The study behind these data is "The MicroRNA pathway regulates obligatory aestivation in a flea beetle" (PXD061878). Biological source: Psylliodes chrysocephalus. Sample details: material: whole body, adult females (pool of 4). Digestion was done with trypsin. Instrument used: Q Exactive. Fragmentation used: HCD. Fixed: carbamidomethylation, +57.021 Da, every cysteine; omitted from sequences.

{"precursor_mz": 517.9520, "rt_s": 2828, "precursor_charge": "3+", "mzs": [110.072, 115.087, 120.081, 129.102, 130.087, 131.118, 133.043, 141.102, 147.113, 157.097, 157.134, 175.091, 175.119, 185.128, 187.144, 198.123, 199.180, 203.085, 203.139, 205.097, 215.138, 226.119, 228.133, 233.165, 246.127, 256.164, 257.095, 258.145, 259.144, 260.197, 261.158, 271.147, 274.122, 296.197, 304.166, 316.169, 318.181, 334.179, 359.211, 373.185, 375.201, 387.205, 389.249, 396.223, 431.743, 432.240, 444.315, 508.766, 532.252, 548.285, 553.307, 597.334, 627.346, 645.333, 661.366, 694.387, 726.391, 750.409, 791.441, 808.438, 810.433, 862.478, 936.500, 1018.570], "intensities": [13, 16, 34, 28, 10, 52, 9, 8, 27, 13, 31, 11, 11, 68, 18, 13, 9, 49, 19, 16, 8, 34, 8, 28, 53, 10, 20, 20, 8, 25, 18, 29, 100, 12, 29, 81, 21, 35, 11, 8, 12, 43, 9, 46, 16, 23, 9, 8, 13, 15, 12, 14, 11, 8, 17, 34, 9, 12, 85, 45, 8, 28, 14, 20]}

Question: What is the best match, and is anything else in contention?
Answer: LCIFGVAPPHAEIK (prob. 0.99)

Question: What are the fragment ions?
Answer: 147.113 -> y1; 260.197 -> y2; 597.334 -> y5; 694.387 -> y6; 791.441 -> y7; 396.223 -> y7(2+); 862.478 -> y8; 431.743 -> y8(2+); 1018.570 -> y10; 274.122 -> b2; 387.205 -> b3; 129.102 -> y1-H2O; 130.087 -> y1-NH3; 246.127 -> a2; 359.211 -> a3; 228.133 -> int. GVA; 304.166 -> int. FGV; 318.181 -> int. IFG; 375.201 -> int. FGVA; 532.252 -> int. PPHAE; 548.285 -> int. PHAEI; 645.333 -> int. PPHAEI; 110.072 -> H immonium; 120.081 -> F immonium; 133.043 -> C(cam) immonium

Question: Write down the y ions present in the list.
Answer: y1, y2, y5, y6, y7, y8 and y10.

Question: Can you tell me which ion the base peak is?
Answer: What appears at m/z 274.122 is b2, namely the first 2 residues (LC), charge 1+.

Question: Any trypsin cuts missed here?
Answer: No site was missed.